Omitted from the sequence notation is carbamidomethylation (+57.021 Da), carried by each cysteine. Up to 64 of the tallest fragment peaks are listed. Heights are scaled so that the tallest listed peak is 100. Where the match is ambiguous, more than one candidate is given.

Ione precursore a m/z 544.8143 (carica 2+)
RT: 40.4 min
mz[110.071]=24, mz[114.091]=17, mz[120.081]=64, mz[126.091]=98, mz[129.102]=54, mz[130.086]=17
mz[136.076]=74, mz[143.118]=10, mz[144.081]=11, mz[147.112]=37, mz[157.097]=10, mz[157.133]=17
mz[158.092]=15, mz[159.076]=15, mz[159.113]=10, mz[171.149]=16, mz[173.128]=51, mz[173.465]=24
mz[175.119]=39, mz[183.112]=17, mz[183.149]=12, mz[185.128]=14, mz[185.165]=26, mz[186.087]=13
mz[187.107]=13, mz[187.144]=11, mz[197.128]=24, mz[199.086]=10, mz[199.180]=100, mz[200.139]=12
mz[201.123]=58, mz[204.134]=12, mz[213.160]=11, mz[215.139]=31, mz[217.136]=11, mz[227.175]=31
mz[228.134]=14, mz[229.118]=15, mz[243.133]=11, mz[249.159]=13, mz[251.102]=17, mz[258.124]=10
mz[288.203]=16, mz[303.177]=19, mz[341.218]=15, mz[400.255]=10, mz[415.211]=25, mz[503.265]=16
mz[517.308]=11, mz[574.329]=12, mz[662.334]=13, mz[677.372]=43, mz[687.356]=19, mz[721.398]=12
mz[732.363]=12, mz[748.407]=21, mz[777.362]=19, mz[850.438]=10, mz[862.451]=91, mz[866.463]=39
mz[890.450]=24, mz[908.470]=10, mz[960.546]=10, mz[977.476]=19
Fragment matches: y1 +R at 175.119; y6 at 677.372; y7 +A at 748.407; y8 +N at 862.451; b2 +LI at 227.175; b3 +N at 341.218; y1-NH3 at 158.092; a2 at 199.180; immonium F at 120.081
Best match: LINAGANIFR
Certainty: good, 90%
Calculated mass: 1087.6138 Da
Error: +0.2 ppm
Matched intensity: 27%
Bonds covered: 4 of 9
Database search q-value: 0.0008
Measured neutral mass: 1087.614 Da
Order not shown by the fragments: G5-F9

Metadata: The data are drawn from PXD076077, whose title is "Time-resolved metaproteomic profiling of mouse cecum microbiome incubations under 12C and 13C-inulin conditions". The proteins underwent trypsin digestion. The measurements used Orbitrap Fusion as the mass spectrometer and HCD for fragmentation.